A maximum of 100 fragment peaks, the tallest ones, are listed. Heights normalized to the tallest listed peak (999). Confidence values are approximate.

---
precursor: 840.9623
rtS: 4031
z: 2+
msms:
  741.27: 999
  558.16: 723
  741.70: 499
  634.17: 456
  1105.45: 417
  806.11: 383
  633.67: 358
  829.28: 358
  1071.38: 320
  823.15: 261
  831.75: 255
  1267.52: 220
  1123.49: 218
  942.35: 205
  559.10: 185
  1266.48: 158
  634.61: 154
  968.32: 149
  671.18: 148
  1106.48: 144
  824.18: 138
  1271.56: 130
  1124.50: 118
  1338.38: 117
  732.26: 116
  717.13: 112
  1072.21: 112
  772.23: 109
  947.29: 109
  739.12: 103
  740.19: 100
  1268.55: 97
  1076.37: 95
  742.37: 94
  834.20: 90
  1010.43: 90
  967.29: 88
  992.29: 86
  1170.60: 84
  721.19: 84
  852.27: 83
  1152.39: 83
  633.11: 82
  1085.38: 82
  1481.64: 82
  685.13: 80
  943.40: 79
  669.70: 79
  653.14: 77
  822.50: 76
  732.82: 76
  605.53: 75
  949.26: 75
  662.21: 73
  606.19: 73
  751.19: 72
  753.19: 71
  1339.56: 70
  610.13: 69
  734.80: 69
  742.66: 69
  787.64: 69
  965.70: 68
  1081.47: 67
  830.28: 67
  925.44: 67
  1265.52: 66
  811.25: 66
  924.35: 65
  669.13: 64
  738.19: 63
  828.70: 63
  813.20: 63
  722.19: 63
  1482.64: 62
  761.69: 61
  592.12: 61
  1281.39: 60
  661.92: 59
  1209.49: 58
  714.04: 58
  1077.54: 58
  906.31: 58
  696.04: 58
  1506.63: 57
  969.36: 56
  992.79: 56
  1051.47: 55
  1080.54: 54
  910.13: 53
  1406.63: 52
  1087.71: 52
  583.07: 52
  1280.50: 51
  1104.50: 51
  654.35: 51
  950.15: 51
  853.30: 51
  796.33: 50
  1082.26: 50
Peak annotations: 741.27 (y14++), 558.16 (y5), 1105.45 (b11-H2O), 829.28 (y8), 1071.38 (y10), 831.75 (precursor-H2O++), 1123.49 (b11), 942.35 (y9), 559.10 (y5 isotope), 671.18 (y6), 1271.56 (y12), 1124.50 (b11 isotope), 1072.21 (y10 isotope), 772.23 (y7), 739.12 (b7), 1010.43 (b10), 1170.60 (y11), 721.19 (b7-H2O), 852.27 (b8), 1481.64 (y14), 943.40 (y9 isotope), 610.13 (b6), 830.28 (y8 isotope), 925.44 (y9-NH3), 811.25 (y8-H2O), 924.35 (y9-H2O), 1482.64 (y14 isotope), 592.12 (b6-H2O), 1506.63 (a15), 1406.63 (b14), 853.30 (b8 isotope)
Sequence: AQPLTVELGTLPADQK
Reliability: very high
Modified residues: none
Precursor mass error: +0.4 ppm
Explained intensity: 44%
Bond coverage: 10 of 15
Neutral mass: 1679.910 Da
Residues the ladder does not order: A1-Q2, P3-L4, P12-D14, Q15-K16

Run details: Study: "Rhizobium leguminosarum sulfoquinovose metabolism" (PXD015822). Sample origin: Rhizobium cf. leguminosarum. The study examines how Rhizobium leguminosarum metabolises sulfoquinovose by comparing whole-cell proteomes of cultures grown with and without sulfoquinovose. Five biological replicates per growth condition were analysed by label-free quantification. Recorded for this sample: material: whole cell lysate; treatment: sulfoquinovose. The protease used was trypsin. Acquired on LTQ Orbitrap Elite with CID. Fragments were measured at unit resolution, so match them within 0.5 m/z.